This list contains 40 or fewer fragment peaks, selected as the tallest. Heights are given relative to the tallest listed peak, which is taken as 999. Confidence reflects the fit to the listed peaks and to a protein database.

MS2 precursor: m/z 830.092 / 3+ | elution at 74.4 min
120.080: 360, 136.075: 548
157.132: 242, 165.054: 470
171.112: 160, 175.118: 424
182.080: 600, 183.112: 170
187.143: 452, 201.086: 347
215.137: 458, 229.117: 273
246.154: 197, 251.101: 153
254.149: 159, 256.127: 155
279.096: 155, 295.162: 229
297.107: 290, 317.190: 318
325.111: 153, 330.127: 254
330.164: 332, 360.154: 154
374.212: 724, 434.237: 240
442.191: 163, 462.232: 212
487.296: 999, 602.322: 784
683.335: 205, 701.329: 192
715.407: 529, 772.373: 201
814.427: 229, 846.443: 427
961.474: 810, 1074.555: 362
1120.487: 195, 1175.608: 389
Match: ADSSVQLLAEEAVTLDMLDLGAAR (99%)
Mods: none; Calculated monoisotopic mass: 2487.2527 Da; Share of listed intensity explained: 66%; Backbone bonds with an ion: 12 of 23; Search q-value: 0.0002; Protein: ATP synthase F(1) complex subunit delta, mitochondrial (Atp5f1d, Q9D3D9); Protein positions: 108-131; Species: Mus musculus
Assignments: internal AV 171.112; y1 175.118; internal TL-CO 187.143; internal AE 201.086; internal TL 215.137; internal LD 229.117; y2 246.154; y3 317.190; internal AEE 330.127; internal TLD 330.164; internal LDM 360.154; y4 374.212; b5-H2O 442.191; y5 487.296; y6 602.322; b7-H2O 683.335; y7 715.407; b8 814.427; y8 846.443; y9 961.474; y10 1074.555; y11 1175.608

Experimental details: Material from Mus musculus was analysed. Sample details: material: kidney mitochondrial membranes; genotype: Ndufs4 knockout (-/-); health: Leigh syndrome model; time: age 4-5 weeks. Enzyme used for proteolysis: trypsin. Fragmentation: HCD; instrument: Q Exactive HF.